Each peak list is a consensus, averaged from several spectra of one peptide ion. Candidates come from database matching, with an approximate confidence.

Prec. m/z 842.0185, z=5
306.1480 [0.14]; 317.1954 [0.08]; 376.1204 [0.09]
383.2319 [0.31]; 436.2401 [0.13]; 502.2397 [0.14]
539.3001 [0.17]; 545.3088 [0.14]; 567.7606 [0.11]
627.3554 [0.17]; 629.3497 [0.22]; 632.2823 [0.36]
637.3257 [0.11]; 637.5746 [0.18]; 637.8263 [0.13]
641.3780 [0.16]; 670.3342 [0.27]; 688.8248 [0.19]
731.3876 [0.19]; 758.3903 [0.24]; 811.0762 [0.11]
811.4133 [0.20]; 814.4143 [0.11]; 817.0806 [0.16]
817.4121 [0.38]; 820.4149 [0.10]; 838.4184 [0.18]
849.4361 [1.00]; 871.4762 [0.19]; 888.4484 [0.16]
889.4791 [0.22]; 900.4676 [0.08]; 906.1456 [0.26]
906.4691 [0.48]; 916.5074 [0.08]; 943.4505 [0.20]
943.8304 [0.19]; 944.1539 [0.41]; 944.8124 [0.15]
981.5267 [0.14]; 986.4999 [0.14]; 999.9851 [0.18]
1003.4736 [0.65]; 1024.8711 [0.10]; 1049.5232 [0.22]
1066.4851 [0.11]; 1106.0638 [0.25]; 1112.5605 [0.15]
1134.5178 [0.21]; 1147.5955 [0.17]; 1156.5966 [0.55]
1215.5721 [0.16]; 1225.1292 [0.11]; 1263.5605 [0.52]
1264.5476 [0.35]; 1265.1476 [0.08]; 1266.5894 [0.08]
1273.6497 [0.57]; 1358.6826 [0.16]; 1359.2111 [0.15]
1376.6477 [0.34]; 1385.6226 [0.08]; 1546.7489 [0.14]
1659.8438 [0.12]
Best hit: ERPGVMFADMELIGIPHTIVLGDRN(deam)LDNDDIEYKYR
ID confidence: 0.85
Could also be: anything else - 0.15
Calculated monoisotopic mass: 4205.0562 Da | Source protein: Proline--tRNA ligase (proS, P16659) | Protein positions: 514-549 | Taxon: Escherichia coli
Assigned peaks:
ion	m/z
y4	629.3497
y5	758.3903
y6	871.4762
y6²⁺	436.2401
y7	986.4999
y9	1215.5721
y23²⁺	1359.2111
y23³⁺	906.4691
y24³⁺	944.1539
y26³⁺	1024.8711
b5	539.3001
b6	670.3342
b7	817.4121
b8	888.4484
b9	1003.4736
b9²⁺	502.2397
b10	1134.5178
b10²⁺	567.7606
b11	1263.5605
b11²⁺	632.2823
b12	1376.6477
b12²⁺	688.8248
b14	1546.7489
b15	1659.8438
b30³⁺	1112.5605
y21-H2O²⁺	1265.1476
precursor-H2O⁵⁺	838.4184
int(DME)	376.1204
b11 iso1	1264.5476

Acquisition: The sample under study is from Escherichia coli. Tandem mass spectra were obtained by HCD.